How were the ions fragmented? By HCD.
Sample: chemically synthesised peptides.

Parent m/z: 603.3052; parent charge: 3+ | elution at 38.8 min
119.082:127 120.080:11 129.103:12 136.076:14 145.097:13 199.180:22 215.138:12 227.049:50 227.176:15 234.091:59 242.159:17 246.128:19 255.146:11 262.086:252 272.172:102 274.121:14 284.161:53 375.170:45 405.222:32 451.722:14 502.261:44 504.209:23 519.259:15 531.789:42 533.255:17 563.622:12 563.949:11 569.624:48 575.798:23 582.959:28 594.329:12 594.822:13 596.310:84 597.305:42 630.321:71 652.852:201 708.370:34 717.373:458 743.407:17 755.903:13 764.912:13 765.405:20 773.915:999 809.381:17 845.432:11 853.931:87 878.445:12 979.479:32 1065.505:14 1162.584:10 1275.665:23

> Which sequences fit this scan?
TC[+57.0215]LELERYLQTEPR
ID confidence: almost certain
Not ruled out: nothing close

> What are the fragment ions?
y12^2 (773.915), y11^2 (717.373), b2 (262.086), y10^2 (652.852), y2 (272.172), y13^2 (853.931), y9^2 (596.310), y5 (630.321), a2 (234.091), y13^3 (569.624), b3 (375.170), y4 (502.261), y8^2 (531.789), precursor-18^3 (597.305), y11-18^2 (708.370), b4 (504.209), y12-17^2 (765.405), C[+57.0215]L-28 internal (246.128), y6 (743.407), b8^2 (533.255), b7^2 (451.722), b8 (1065.505), Y immonium (136.076), C[+57.0215]L internal (274.121), y12-18^2 (764.912), y2-17 (255.146)